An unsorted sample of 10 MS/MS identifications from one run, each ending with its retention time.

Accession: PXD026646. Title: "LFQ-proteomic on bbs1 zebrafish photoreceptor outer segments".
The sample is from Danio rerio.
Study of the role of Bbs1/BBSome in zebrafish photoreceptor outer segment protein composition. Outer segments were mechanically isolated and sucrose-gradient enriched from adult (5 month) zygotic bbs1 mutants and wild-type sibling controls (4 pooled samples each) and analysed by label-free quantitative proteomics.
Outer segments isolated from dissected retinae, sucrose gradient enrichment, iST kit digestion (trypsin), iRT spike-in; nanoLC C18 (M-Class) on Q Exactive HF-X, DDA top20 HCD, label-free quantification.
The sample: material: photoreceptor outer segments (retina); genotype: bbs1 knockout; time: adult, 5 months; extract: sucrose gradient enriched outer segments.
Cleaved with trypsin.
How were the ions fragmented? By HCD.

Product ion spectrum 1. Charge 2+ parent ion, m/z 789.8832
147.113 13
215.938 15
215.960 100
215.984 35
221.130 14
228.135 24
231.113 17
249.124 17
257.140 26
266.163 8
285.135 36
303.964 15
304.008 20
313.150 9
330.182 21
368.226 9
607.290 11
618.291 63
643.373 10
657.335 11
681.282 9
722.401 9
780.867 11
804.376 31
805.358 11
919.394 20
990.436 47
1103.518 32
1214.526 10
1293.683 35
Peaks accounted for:
- 147.11: y1
- 618.29: y6
- 804.38: y7
- 919.39: y8
- 990.44: y9
- 1103.52: y10
- 249.12: b2
- 607.29: y11-H2O^2
- 231.11: b2-H2O
- 330.18: b3-H2O
- 221.13: a2
- 228.14: VQ internal
Possible identities:
#1 FTVQLADWPGDMAK: secure, 99%
RT (min): 90.9

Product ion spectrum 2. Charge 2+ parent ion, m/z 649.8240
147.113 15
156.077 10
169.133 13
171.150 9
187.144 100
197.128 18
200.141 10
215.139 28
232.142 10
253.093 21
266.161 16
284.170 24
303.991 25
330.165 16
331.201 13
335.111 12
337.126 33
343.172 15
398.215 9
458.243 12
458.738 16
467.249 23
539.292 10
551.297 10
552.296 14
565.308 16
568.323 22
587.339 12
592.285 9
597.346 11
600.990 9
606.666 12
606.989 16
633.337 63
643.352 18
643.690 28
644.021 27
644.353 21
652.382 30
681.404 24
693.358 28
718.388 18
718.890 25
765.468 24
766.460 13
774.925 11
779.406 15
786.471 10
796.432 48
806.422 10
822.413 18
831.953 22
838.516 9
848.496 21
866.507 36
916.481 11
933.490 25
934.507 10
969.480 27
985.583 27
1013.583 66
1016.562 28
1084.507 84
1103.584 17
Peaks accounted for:
- 232.14: y2
- 565.31: y5
- 693.36: y6
- 822.41: y7
- 969.48: y8
- 1084.51: y9
- 215.14: b2
- 330.17: b3
- 197.13: b2-H2O
- 187.14: a2
Possible identities:
#1 TIDFEQYAVGR: secure, 99%
Looks chimeric with: ADRPVILTFHDIGLNHK (3+, m/z 649.36): y1 147.11, y2 284.17, b3 343.17, y3 398.22, b5 539.29, y5 568.32, b6 652.38, y6 681.40, y7 796.43, b8 866.51, y8 933.49, b9 1013.58
RT (min): 68.0

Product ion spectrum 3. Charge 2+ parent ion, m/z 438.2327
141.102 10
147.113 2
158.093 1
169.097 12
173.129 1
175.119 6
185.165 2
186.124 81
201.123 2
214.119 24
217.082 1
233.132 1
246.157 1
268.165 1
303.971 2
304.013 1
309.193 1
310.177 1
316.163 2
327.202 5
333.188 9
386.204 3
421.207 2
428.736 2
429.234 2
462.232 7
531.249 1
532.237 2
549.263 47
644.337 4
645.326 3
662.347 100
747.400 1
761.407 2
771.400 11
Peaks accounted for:
- 175.12: y1
- 246.16: y2
- 333.19: y3
- 462.23: y4
- 549.26: y5
- 662.35: y6
- 214.12: b2
- 327.20: b3
- 158.09: y1-NH3
- 316.16: y3-NH3
- 531.25: y5-H2O
- 532.24: y5-NH3
- 644.34: y6-H2O
- 645.33: y6-NH3
- 309.19: b3-H2O
- 310.18: b3-NH3
- 186.12: a2
- 173.13: LS-CO internal
- 201.12: LS internal
- 217.08: SE internal
- 429.23: VLSE internal
Possible identities:
#1 NVLSESAR: secure, 99%
RT (min): 25.0

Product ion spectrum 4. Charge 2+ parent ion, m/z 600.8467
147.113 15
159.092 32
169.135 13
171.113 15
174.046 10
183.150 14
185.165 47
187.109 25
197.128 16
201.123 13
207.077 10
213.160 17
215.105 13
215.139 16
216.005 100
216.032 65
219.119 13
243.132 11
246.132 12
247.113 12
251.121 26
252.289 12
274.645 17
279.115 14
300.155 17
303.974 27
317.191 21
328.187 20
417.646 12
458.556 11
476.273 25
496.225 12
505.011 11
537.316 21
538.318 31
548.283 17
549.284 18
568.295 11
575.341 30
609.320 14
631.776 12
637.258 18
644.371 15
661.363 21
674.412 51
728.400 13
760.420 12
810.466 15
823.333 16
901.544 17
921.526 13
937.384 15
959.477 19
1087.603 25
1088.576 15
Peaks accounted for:
- 147.11: y1
- 476.27: y4
- 575.34: y5
- 674.41: y6
- 901.54: y8
- 1087.60: y10
- 171.11: b2
- 300.16: b3
- 609.32: b6-NH3
Possible identities:
#1 LGENLVVSLEK: secure, 99%
RT (min): 71.4

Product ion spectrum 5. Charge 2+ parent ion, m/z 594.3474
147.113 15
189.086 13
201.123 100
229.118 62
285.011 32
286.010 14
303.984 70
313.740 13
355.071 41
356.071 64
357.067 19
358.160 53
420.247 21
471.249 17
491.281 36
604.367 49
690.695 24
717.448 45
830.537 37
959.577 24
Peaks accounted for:
- 147.11: y1
- 420.25: y4
- 491.28: y5
- 604.37: y6
- 717.45: y7
- 830.54: y8
- 959.58: y9
- 229.12: b2
- 358.16: b3
- 471.25: b4
- 201.12: a2
Possible identities:
#1 DLELLIATATK: secure, 99%
RT (min): 94.2

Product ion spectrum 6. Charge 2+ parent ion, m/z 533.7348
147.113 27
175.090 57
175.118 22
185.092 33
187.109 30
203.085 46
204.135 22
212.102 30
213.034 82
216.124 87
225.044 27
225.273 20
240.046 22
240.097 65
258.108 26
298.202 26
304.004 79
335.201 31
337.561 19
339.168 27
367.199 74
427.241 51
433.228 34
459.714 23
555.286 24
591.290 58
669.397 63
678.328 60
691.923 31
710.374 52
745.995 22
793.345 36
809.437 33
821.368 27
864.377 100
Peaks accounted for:
- 175.12: y1
- 591.29: y5
- 678.33: y6
- 793.35: y7
- 864.38: y8
- 203.09: b2
- 175.09: a2
Possible identities:
#1 AMADSPGFDR: secure, 99%
RT (min): 32.5

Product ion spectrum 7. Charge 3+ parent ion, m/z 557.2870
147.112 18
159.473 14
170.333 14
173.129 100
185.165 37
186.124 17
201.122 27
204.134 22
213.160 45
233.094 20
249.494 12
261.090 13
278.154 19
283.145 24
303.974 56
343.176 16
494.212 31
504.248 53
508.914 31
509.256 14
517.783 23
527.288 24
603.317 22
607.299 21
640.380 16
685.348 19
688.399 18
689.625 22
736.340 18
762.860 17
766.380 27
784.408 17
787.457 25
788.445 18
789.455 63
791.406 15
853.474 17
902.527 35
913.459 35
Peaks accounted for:
- 147.11: y1
- 204.13: y2
- 527.29: y5
- 640.38: y6
- 787.46: y7
- 494.21: b5
- 607.30: b6
- 736.34: b7
- 186.12: y2-H2O
Possible identities:
#1 GHANNLEFFLSHVGK: secure, 99%
RT (min): 78.5

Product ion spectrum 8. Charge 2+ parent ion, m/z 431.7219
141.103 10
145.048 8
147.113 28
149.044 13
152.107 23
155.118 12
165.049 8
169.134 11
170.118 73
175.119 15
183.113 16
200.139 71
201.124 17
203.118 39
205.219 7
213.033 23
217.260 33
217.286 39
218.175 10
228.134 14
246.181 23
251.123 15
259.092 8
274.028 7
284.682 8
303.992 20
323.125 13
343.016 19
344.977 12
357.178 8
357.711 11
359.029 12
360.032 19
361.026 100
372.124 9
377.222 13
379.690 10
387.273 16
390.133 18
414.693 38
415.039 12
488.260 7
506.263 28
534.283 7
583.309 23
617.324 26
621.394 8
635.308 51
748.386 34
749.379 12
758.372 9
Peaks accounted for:
- 147.11: y1
- 246.18: y2
- 377.22: y3
- 506.26: y4
- 635.31: y5
- 748.39: y6
- 228.13: b2
- 357.18: b3
- 200.14: a2
- 372.12: EEM-H2O internal
- 390.13: EEM internal
Possible identities:
#1 NLEEMVK: secure, 99%
RT (min): 38.0

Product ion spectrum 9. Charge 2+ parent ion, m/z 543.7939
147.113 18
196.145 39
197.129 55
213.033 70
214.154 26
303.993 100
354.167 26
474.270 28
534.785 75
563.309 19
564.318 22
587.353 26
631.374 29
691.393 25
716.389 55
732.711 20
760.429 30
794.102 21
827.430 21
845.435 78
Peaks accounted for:
- 147.11: y1
- 474.27: y4
- 587.35: y5
- 716.39: y6
- 845.44: y7
- 827.43: y7-H2O
- 354.17: b3-NH3
- 214.15: a2
- 534.79: parent-H2O^2
Possible identities:
#1 QLEELQQAK: secure, 99%
RT (min): 30.0

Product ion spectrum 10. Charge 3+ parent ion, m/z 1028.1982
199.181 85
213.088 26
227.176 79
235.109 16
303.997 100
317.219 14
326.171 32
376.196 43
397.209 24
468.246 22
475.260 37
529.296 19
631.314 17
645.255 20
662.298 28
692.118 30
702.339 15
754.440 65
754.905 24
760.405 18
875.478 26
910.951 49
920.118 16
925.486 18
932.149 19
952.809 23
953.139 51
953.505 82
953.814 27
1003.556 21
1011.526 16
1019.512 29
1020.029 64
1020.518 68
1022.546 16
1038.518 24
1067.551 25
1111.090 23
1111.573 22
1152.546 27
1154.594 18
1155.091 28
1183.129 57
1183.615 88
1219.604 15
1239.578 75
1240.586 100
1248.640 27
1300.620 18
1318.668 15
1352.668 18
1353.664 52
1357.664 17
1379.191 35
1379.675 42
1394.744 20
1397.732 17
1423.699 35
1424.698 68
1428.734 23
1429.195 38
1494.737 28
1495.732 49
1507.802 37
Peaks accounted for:
- 317.22: y3
- 529.30: y5
- 754.44: y7
- 1022.55: y9
- 1507.80: y13
- 875.48: y15^2
- 953.51: y17^2
- 1067.55: y19^2
- 1111.09: y20^2
- 1154.59: y21^2
- 1183.13: y22^2
- 1248.64: y23^2
- 1379.19: y26^2
- 1428.73: y27^2
- 952.81: y27^3
- 227.18: b2
- 199.18: a2
- 953.14: y27^3 iso1
- 1155.09: y21^2 iso1
Possible identities:
#1 LIVGGM[+15.9949]MGSSEVGVELPFQLMHPKPDAVK: probable, 90%
#2 LIVGGMM[+15.9949]GSSEVGVELPFQLMHPKPDAVK: outside chance, 10%
The doubt is over which residue is modified.
RT (min): 97.1